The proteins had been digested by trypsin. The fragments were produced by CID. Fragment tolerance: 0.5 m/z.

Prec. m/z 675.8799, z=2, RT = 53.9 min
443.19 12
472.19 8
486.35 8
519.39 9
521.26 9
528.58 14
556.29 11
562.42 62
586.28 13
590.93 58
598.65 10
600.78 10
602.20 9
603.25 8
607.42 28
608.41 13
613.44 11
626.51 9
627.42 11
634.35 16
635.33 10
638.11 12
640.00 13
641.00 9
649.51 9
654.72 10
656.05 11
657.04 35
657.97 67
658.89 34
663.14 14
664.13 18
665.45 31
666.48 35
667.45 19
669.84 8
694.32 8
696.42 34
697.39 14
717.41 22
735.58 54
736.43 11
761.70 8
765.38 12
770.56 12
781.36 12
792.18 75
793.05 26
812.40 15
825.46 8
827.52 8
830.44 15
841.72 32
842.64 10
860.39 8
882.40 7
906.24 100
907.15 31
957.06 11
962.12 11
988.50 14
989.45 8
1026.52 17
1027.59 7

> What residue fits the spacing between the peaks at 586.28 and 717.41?
Gap 131.13: methionine (M), residue mass 131.04.

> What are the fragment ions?
y10++ 562.42 | y11++ 590.93 | p-H2O++ 666.48 | y6 717.41 | y9 1026.52 | b7 634.35 | y7 830.44 | y5 586.28 | b8 765.38 | y12++ 626.51 | b6 521.26 | y4 472.19 | y9 isotope 1027.59

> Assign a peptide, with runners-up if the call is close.
VAGPPVIMNPISR
Confidence: 99%

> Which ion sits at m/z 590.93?
The peak at m/z 590.93 is y11++: the last 11 residues (GPPVIMNPISR), charge 2+.